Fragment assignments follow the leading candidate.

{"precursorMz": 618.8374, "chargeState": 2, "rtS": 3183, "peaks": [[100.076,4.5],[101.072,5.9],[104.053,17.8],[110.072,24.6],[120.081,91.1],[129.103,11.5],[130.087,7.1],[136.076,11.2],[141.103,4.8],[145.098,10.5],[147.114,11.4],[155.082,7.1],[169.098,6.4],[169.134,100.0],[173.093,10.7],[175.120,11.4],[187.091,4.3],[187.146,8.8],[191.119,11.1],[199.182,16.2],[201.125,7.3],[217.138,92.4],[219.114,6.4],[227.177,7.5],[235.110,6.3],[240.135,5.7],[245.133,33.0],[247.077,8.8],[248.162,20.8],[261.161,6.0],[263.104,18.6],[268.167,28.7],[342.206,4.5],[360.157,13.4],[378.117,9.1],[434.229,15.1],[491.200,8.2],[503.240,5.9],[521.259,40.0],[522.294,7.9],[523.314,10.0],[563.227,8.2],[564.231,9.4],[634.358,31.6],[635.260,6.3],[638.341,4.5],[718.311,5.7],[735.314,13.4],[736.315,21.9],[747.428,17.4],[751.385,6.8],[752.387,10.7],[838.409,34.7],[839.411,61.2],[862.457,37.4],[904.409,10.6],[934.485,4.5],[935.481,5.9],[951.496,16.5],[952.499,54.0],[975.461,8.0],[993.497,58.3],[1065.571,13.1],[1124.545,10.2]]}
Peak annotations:
175.12	y1 +R
751.39	y6
838.41	y7 +S
951.50	y8 +L
173.09	b2 +AT
155.08	b2-H2O
268.17	b3-H2O
145.10	a2
120.08	immonium F
Match: ATILSNDFSIR (confidence 99%)
Modifications: none
Chemical formula: C54H89N15O18
Monoisotopic mass: 1235.6510 Da
Precursor error: +7.5 ppm
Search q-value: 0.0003
Likely interfering peptide: LMMDIISGETK (2+), giving y1 147.11, b2 245.13, y2 248.16, y4 434.23, b4 491.20, y5 521.26, y7 747.43, y8 862.46, y9 993.50, y10 1124.55

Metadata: The analysed material came from Saccharomyces cerevisiae. The sample: material: mitochondria; genotype: fmp40 deletion; method: Orbitrap Exploris 480, DDA positive mode. Proteolysis: trypsin. Which fragmentation method? HCD.